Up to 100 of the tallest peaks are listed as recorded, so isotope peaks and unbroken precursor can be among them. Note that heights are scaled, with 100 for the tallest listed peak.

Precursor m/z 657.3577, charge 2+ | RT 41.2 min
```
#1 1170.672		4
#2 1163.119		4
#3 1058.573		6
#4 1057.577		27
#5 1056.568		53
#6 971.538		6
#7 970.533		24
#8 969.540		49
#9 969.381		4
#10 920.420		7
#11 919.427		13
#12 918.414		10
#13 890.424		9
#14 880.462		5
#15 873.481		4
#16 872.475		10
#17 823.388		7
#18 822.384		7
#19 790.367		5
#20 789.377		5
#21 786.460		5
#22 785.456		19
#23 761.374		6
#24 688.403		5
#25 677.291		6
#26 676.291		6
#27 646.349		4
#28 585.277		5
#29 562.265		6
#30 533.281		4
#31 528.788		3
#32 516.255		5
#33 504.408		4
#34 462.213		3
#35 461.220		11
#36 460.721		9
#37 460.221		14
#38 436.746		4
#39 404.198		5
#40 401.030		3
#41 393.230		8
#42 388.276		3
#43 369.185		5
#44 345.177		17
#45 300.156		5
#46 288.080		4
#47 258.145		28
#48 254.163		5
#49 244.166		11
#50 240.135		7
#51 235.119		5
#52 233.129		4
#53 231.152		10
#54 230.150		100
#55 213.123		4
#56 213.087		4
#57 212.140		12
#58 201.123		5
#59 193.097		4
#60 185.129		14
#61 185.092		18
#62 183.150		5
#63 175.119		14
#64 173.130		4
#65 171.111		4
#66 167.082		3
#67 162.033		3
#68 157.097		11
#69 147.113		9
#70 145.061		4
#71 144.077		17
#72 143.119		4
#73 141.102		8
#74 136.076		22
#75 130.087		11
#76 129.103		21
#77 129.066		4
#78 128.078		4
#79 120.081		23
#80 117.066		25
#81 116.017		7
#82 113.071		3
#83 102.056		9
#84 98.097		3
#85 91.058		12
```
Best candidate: (+57.02)-SISPSPSAILER
Assignment confidence: moderate, 80%
Close rivals: something unlisted - very low, 20%
Observed mass: 1312.701 Da
What each peak is: 102.056 is imm E | 117.066 is a1 | 145.061 is b1 | 157.097 is SP-CO internal | 167.082 is SP-H2O internal | 173.130 is IS-CO internal | 175.119 is y1 | 185.092 is SP internal | 185.129 is AI internal | 201.123 is IS internal | 230.150 is a2 | 231.152 is a2 M+1 | 240.135 is b2-H2O | 258.145 is b2 | 345.177 is b3 | 393.230 is y7^2 | 436.746 is y8^2 | 528.788 is y10^2 | 688.403 is y6 | 785.456 is y7 | 786.460 is y7 M+1 | 969.540 is y9 | 1056.568 is y10 | 1057.577 is y10 M+1 | 1058.573 is y10 M+2

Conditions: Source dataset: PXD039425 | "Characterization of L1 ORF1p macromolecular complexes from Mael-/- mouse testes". The sample is from Mus musculus. Experimental condition: strain: C57BL/6; material: testis extract; genotype: Mael knockout; time: 3 months of age; treatment: anti-ORF1p immunoprecipitation; extract: 300 mM KCl wash; rnase treatment: none. Proteolysis: trypsin. Setup: Q Exactive, HCD.